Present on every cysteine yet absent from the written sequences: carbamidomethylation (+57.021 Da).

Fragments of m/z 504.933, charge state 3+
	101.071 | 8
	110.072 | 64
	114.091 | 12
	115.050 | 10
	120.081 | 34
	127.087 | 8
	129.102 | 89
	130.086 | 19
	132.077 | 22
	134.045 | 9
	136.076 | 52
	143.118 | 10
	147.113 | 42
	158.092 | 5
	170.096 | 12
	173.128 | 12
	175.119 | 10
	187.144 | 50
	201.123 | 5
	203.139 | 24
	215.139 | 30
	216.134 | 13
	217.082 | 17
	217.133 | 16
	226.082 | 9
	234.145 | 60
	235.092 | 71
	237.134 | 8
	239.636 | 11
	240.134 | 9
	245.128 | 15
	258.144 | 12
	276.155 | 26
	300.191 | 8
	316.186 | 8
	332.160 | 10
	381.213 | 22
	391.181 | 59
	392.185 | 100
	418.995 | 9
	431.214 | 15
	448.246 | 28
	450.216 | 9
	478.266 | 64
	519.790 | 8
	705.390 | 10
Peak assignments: y1 = 147.113, y2 = 234.145, y3 = 381.213, y4 = 478.266, y4++ = 239.636, y6 = 705.390, y1-H2O = 129.102, y1-NH3 = 130.086, y2-H2O = 216.134, y9-H2O++ = 519.790, b2-NH3 = 226.082, int. PFS = 332.160, imm Q = 101.071, imm H = 110.072, imm F = 120.081
Interpretation: NQDVHTINLPFSK
ID confidence: 0.90
Close rivals: none
Mods: none; Calculated mass: 1511.7732 Da; Bond coverage: 5 of 12; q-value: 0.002; Protein match: Apolipoprotein B (APOB, A0A3Q2HRX3); Protein's organism: Equus caballus; Order not shown by the fragments: N1-I7, N8-L9

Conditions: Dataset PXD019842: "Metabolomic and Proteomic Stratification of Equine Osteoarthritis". Source organism: Equus caballus. The sample: material: synovial fluid; extract: ProteoMiner depleted. The peptides result from digestion with trypsin. Data were collected on Q Exactive.